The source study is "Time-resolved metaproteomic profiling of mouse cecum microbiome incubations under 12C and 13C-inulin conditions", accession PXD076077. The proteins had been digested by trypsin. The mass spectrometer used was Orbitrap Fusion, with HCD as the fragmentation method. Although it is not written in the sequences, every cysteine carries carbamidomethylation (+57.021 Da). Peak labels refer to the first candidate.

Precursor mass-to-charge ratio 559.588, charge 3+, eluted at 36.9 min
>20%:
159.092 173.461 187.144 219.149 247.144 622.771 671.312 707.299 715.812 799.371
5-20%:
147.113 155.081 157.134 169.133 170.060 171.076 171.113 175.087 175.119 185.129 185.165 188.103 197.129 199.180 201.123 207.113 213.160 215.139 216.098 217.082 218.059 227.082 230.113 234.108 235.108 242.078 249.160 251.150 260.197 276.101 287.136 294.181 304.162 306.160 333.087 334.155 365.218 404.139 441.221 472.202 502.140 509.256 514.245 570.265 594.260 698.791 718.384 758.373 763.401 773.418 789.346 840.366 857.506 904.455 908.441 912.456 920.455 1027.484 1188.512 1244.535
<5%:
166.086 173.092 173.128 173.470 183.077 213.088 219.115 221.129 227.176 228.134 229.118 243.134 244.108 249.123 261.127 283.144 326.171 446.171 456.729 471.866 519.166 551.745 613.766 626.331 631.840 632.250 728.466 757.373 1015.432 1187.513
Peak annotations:
175.12,y1 +R
304.16,y2 +E
441.22,y3 +H
570.27,y4 +E
671.31,y5 +T
799.37,y6 +Q
912.46,y7 +L
456.73,y7++
1027.48,y8 +D
514.25,y8++
1187.51,y9 +C
594.26,y9++
1244.54,y10 +G
622.77,y10++
715.81,y11++ +W
789.35,y12++ +F
247.14,b2 +VF
287.14,y2-NH3
613.77,y10-H2O++
707.30,y11-NH3++
219.15,a2
201.12,internal-DL-CO
218.06,internal-GC
229.12,internal-DL
230.11,internal-QT
244.11,internal-WG
306.16,internal-FW-CO
333.09,internal-GCD
334.16,internal-FW
404.14,internal-WGC
446.17,internal-GCDL
519.17,internal-WGCD
159.09,imm. W
1188.51,y9 iso1
Shortlist:
  VFWGCDLQTEHER, 0.99
Modifications: only the fixed ones
Molecular formula: C73H105N21O23S
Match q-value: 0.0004
Order not fixed by the main ion series: none